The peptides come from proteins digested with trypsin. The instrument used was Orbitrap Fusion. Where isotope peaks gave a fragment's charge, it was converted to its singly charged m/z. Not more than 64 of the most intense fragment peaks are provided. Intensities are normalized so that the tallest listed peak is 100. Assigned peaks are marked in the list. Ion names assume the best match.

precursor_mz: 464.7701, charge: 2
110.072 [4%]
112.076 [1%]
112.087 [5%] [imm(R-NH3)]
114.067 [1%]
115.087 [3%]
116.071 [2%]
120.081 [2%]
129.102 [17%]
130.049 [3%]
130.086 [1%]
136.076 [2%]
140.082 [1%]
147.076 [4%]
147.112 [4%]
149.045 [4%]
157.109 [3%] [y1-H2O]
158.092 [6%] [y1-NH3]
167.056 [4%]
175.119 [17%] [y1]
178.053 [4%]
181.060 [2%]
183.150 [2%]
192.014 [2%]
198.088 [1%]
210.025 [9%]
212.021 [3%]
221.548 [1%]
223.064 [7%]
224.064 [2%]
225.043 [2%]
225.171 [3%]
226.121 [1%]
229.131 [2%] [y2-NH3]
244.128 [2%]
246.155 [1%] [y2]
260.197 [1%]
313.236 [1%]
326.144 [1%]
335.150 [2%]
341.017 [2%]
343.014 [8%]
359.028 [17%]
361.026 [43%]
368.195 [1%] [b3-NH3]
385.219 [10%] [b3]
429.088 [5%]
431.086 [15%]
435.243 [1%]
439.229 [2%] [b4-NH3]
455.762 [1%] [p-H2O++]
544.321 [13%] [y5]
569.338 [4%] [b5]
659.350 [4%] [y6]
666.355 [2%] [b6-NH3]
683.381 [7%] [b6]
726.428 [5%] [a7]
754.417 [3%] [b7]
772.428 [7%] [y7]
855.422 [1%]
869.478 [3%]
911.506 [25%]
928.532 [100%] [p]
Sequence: RLDALNAR
Probability: 0.99
Next best: nothing close
Mods: none
Formula: C38H69N15O12
Monoisotopic mass: 927.5250 Da
Error: +0.7 ppm
Cleavages seen: 6 of 7
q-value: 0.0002
Residues the ladder does not order: A4-L5